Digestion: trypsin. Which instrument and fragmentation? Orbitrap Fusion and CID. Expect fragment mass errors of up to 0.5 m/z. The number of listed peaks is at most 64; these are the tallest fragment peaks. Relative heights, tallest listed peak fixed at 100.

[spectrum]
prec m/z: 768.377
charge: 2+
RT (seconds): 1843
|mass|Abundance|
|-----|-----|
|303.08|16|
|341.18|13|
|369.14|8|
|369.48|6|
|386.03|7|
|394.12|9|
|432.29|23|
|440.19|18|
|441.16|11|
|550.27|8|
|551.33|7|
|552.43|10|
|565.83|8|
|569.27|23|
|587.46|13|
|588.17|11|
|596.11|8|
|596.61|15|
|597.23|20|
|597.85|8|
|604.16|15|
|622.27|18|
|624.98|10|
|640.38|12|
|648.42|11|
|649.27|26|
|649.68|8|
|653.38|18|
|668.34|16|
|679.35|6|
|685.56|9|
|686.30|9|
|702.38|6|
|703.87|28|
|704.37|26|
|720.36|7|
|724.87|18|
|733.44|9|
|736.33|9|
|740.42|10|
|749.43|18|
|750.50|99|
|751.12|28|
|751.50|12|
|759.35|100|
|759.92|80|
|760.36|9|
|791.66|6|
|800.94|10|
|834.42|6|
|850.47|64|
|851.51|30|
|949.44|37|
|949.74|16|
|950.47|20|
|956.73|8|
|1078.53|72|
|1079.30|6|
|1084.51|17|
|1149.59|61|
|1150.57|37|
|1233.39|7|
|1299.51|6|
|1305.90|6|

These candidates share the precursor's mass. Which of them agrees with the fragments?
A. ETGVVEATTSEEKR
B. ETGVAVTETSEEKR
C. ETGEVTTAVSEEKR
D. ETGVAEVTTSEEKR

ETGVAEVTTSEEKR, listed as D.

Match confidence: 99%
Fragment matches:
  369.14 b4-H2O
  432.29 y3
  440.19 b5-H2O
  569.27 b6-H2O
  624.98 y11++
  648.42 y5
  653.38 y12++
  668.34 b7-H2O
  686.30 b7
  703.87 y13++
  749.43 y6
  759.35 prec-H2O++
  850.47 y7
  851.51 y7 iso1
  949.44 y8
  1078.53 y9
  1149.59 y10
  1150.57 y10 iso1